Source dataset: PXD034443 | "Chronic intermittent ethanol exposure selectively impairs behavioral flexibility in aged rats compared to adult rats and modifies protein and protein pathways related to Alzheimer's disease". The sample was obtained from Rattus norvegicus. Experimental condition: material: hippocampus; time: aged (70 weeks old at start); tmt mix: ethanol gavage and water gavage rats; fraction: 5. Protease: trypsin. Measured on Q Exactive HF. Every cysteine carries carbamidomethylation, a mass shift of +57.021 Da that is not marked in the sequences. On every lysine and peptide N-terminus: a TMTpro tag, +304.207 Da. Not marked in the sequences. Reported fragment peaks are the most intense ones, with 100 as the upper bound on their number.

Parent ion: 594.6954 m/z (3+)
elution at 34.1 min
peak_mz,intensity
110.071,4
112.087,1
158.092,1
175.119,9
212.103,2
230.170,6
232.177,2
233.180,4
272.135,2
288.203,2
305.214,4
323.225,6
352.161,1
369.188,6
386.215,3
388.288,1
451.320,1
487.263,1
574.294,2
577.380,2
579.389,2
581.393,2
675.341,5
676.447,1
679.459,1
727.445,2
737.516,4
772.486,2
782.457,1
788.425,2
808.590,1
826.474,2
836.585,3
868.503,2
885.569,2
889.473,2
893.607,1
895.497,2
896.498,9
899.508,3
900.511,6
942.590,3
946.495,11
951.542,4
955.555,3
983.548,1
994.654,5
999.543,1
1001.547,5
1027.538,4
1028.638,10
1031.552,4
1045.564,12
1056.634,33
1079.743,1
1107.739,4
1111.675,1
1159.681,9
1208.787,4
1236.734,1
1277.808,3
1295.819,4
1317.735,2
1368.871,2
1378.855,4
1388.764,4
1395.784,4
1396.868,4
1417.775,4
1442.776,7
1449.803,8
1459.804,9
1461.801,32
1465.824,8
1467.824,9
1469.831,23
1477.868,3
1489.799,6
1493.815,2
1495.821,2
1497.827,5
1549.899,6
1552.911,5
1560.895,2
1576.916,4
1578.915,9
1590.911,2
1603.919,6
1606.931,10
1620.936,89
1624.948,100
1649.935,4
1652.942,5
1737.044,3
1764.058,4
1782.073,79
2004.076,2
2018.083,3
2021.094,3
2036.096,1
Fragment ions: 1782.073 = parent | 1045.564 = y10 | 946.495 = y9 | 175.119 = y1 | 369.188 = y3-NH3 | 675.341 = y6 | 994.654 = b4 | 1378.855 = b8-H2O | 737.516 = b1 | 1208.787 = b6 | 305.214 = tag ion | 1107.739 = b5 | 1396.868 = b8 | 1295.819 = b7 | 386.215 = y3 | 1277.808 = b7-H2O | 836.585 = b2 | 788.425 = y7 | 574.294 = y5 | 889.473 = y8 | 272.135 = y2-NH3 | 1368.871 = a8 | 487.263 = y4 | 158.092 = y1-NH3 | 808.590 = a2 | 112.087 = R-NH3 immonium | 893.607 = b3 | 1079.743 = a5
First choice: KVGTITSTPNR
Reliability: 0.90
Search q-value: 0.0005 | Protein: Protein phosphatase 1H (Ppm1h, Q5M821) | Neutral mass: 1781.064 Da